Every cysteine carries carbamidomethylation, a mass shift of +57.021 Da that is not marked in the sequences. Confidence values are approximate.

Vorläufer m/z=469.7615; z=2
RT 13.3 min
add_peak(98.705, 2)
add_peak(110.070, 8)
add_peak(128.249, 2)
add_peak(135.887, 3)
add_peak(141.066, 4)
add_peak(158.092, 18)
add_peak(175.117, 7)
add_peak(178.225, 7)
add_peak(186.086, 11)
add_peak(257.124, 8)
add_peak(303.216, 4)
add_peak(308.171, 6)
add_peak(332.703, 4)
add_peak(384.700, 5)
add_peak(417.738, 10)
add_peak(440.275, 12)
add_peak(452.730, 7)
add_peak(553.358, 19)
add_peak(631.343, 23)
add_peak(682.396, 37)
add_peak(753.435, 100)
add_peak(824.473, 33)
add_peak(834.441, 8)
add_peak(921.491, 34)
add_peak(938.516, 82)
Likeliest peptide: NAAELHKR
Estimated probability: 99%
Molecular formula: C39H67N15O12
Taxon: Drosophila melanogaster
Order taken from the database: none
What each peak is: y6 (753.435); parent (938.516); y5 (682.396); y7 (824.473); y4 (553.358); a2 (158.092); y3 (440.275); b2 (186.086); b3 (257.124); imm. H (110.070); y1 (175.117); y2 (303.216); y5-H2O^2 (332.703)

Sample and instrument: The sample derives from Drosophila melanogaster. Sample conditions: strain: S2 cells; material: nuclear extract; extract: immunoprecipitation eluate. The digestion used trypsin. Mass spectrometer used: Orbitrap Fusion Lumos.